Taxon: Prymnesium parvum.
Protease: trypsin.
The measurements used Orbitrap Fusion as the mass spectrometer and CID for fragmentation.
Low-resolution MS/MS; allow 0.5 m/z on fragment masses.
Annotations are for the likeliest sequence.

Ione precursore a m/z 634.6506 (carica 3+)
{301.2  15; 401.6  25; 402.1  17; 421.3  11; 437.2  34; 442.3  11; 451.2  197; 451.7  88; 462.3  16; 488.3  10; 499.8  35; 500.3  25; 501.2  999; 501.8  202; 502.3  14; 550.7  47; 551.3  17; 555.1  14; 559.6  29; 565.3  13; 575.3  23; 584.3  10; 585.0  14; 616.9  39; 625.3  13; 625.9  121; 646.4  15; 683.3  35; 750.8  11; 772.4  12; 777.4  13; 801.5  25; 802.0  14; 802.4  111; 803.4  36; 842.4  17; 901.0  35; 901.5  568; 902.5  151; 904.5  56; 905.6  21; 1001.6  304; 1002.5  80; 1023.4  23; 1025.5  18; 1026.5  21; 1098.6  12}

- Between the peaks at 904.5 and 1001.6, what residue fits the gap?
  Spacing 97.1 -> proline (P), residue mass 97.1.

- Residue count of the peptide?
  Its length is 17 residues.

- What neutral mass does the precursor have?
  1900.930 Da, which is the difference m/z − 1.00728 multiplied by 3.

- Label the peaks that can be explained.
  {"904.5": "y8", "1001.6": "y9", "501.2": "y9^2+", "550.7": "y10^2+", "802.4": "b7", "401.6": "b7^2+", "901.5": "b8", "451.2": "b8^2+", "499.8": "b9^2+", "801.5": "b14^2+", "803.4": "b7 isotope", "902.5": "b8 isotope", "905.6": "y8 isotope", "1002.5": "y9 isotope"}

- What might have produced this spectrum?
  SMKDPGWVPPELYTPGK 99%

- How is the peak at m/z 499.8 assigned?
  Ion: b9^2+. m/z: 499.8. Corresponds to the first 9 residues (SMKDPGWVP), charge 2+.

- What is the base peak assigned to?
  m/z 501.2, ion y9^2+, the last 9 residues (PPELYTPGK), charge 2+.